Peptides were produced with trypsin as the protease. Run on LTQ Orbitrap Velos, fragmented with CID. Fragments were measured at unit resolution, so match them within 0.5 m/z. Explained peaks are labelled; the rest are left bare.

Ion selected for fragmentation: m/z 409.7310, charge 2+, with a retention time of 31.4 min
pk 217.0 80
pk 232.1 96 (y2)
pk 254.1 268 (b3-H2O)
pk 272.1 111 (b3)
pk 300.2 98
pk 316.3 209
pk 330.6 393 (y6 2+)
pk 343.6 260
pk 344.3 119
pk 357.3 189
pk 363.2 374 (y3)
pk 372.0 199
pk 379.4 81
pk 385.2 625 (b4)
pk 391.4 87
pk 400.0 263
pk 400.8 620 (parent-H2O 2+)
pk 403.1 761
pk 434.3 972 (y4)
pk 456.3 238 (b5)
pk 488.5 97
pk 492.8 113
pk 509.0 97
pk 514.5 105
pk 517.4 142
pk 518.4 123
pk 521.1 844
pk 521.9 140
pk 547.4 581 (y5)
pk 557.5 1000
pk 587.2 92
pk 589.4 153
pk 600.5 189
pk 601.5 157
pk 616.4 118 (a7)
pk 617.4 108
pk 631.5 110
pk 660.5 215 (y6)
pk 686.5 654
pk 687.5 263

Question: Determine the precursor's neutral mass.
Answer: That works out to 817.447 Da: (m/z − 1.00728) × 2.

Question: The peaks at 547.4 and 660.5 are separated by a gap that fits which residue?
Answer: Difference 113.1, in line with leucine or isoleucine (L/I) (residue mass 113.1).

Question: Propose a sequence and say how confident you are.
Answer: ASLIAMGR (prob. 99%)

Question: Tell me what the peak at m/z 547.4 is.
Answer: You are looking at y5 at m/z 547.4, which corresponds to the last 5 residues (IAMGR), charge 1+.

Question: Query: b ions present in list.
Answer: b3, b4 and b5.

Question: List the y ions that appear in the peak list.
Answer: y2, y3, y4, y5 and y6.

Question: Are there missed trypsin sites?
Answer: Count: 0.